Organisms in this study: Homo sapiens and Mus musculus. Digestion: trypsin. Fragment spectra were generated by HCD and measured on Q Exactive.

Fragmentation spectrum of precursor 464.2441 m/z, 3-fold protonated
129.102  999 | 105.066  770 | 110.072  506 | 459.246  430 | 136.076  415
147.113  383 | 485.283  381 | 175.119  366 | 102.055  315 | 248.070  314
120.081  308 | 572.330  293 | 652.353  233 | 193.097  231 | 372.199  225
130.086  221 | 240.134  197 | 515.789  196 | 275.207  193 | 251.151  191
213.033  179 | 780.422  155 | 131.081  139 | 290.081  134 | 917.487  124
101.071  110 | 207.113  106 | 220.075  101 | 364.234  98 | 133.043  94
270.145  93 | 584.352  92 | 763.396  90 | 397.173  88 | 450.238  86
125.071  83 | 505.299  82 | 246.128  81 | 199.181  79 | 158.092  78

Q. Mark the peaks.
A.
mz,ion
147.113,y1 +K
275.207,y2 +K
505.299,y4 +TE
780.422,y6 +QF
917.487,y7 +H
459.246,y7++
515.789,y8++ +L
572.330,y9++ +L
652.353,y10++ +C(+57.02)
248.070,b2 +SC(+57.02)
129.102,y1-H2O
130.086,y1-NH3
763.396,y6-NH3
450.238,y7-H2O++
220.075,a2
251.151,int. LH
364.234,int. LLH
101.071,Imm-Q
102.055,Imm-E
110.072,Imm-H
120.081,Imm-F
133.043,Imm-C(cam)

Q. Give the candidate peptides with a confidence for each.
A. SC(+57.02)LLHQFTEKK (high, 99%)

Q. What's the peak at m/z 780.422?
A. Peak at m/z 780.422, assigned y6: the last 6 residues (QFTEKK), charge 1+.